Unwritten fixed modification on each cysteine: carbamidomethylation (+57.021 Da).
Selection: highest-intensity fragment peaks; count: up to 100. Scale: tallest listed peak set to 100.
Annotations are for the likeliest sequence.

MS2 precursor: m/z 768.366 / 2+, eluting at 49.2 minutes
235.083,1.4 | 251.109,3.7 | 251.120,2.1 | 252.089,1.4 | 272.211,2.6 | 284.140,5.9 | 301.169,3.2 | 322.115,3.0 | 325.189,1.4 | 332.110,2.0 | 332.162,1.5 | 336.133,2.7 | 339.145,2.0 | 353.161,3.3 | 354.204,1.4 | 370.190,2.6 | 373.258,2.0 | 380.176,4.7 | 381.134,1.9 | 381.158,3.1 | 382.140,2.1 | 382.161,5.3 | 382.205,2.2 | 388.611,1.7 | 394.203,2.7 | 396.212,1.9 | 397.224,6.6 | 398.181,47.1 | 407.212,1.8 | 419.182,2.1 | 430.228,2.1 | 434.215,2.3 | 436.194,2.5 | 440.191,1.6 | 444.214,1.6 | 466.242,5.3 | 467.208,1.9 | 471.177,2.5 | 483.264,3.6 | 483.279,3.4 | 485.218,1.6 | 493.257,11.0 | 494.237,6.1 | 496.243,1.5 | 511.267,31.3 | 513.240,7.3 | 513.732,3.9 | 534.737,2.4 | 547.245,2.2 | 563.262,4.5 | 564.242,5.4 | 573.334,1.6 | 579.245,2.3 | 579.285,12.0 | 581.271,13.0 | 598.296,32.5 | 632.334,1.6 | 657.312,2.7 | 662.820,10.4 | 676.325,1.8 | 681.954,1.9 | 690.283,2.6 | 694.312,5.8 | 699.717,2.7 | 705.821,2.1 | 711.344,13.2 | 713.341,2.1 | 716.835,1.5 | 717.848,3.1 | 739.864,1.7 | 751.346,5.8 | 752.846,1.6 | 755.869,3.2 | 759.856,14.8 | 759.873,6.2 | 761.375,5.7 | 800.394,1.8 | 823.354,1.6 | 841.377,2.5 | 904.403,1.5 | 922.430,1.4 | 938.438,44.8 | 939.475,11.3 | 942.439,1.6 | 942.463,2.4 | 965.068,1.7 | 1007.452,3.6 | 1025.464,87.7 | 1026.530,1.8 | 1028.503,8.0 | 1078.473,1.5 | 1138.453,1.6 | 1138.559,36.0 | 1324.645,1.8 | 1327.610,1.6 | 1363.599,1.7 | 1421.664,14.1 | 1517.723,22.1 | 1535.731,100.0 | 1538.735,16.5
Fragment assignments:
579.29: y4+
694.31: y5+ +D
841.38: y6+ +F
938.44: y7+ +P
1025.46: y8+ +S
513.24: y8++
1138.56: y9+ +L
1324.65: y10+ +W
662.82: y10++
1421.66: y11+ +P
711.34: y11++
398.18: b3+ +NPW
511.27: b4+ +L
598.30: b5+ +S
1007.45: y8-H2O+
380.18: b3-H2O+
381.16: b3-NH3+
493.26: b4-H2O+
494.24: b4-NH3+
581.27: b5-NH3+
370.19: a3+
759.86: p-NH3++
1535.73: p+
284.14: int PW
332.16: int SPF
397.22: int PWL
Proposed peptide: NPWLSPFDEFQR (confidence 99%)
Modified residues: none; Backbone bonds with an ion: 8 of 11; Residues the ladder does not order: E9-R12

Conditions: Taxonomy: Caulobacter vibrioides NA1000. Experimental condition: strain: NA1000; medium: PYE. The enzyme used for digestion was trypsin. The peptides were measured on timsTOF Pro.